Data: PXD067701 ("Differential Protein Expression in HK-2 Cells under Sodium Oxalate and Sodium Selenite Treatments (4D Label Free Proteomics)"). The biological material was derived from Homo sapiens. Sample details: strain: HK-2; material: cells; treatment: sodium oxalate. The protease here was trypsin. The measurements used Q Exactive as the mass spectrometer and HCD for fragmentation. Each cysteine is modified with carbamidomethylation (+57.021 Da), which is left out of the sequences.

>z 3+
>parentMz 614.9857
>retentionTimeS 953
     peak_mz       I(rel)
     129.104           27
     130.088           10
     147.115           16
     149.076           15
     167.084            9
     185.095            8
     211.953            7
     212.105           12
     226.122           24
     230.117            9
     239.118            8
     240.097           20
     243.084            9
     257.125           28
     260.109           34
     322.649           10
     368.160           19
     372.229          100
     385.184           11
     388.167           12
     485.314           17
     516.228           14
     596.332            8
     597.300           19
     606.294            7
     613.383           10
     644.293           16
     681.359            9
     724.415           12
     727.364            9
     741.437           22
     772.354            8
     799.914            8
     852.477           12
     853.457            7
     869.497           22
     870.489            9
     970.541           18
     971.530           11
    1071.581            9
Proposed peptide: MQQQQQTTQQQLPQK
Assignment confidence: high, 99%
Modifications: none | Calculated mass: 1841.9054 Da | Mass error: +16.2 ppm | Matched intensity: 69% | Cleavages seen: 12 of 14 | Protein: Splicing factor 3A subunit 1 (SF3A1, Q15459) | Residues: 117-131 | Organism: Homo sapiens | Observed mass: 1841.935 Da | Specificity: one end was not made by the enzyme | Stretches of unproven order: M1-Q2, P13-Q14
Annotation: 147.115 is y1 | 372.229 is y3 | 485.314 is y4 | 613.383 is y5 | 741.437 is y6 | 869.497 is y7 | 970.541 is y8 | 1071.581 is y9 | 260.109 is b2 | 388.167 is b3 | 516.228 is b4 | 644.293 is b5 | 772.354 is b6 | 129.104 is y1-18 | 130.088 is y1-17 | 724.415 is y6-17 | 852.477 is y7-17 | 243.084 is b2-17 | 212.105 is int QT-18 | 226.122 is int PQ | 230.117 is int QT | 257.125 is int QQ